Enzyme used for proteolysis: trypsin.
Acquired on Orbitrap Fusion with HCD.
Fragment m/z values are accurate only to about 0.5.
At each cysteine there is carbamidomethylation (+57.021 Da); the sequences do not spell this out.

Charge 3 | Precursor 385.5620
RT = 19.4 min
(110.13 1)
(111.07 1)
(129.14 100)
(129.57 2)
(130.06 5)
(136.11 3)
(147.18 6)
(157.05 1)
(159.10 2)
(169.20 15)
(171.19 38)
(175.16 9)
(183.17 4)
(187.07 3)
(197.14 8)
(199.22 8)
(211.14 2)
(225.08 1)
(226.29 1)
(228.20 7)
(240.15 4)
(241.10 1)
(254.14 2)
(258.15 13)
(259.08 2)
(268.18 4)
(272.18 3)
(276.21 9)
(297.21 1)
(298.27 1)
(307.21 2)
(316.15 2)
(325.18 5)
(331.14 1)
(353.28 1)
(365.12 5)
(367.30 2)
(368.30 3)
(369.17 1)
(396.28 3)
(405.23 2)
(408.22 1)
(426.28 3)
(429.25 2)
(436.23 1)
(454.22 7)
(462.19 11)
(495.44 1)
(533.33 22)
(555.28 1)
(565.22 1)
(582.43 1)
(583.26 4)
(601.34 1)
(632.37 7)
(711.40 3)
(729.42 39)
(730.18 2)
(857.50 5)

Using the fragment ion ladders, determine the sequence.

With a charge of 3+, the precursor at m/z 385.5620 amounts to 1153.664 Da as a neutral molecule.

y ladder, starting at 19.018 for water plus a proton, read from the C-terminus:
y1 147.18: +128.16 = K/Q
y2 276.21: +129.03 = E
y3 405.23: +129.02 = E
y4 462.19: +56.96 = G
y5 533.33: +71.14 = A
y6 632.37: +99.04 = V
y7 729.42: +97.05 = P
y8 857.50: +128.08 = K/Q
Subtracting the last y ion from MH+: 297.17 = tentatively C(+57.02) + H, order unknown

Series: b; read from: N-terminus; start: a proton (1.007):
b2 199.22: +198.21 = tentatively P + T, or V + V, order unknown
b4 426.28: +227.06 = tentatively A + R, or K/Q + V, or L/I + N, order unknown

Joining the ladders at b 199.22 and y 857.50: 98.96 = V

Combined: {198.21}V(K/Q)PVAGEE(K/Q). These steps give only the mass of each gap.

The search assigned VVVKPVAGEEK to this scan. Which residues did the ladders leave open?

VV accounts for the 198.21 gap (calc. 198.137).
Total: 1153.671 Da calculated, 1153.664 Da from the precursor.

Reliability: very high
Labelled peaks: 129.14 = y1-18 | 147.18 = y1 | 171.19 = a2 | 199.22 = b2 | 258.15 = y2-18 or y5-18^2 | 276.21 = y2 | 405.23 = y3 | 426.28 = b4 | 429.25 = y8^2 | 462.19 = y4 | 533.33 = y5 | 632.37 = y6 | 711.40 = y7-18 | 729.42 = y7 | 857.50 = y8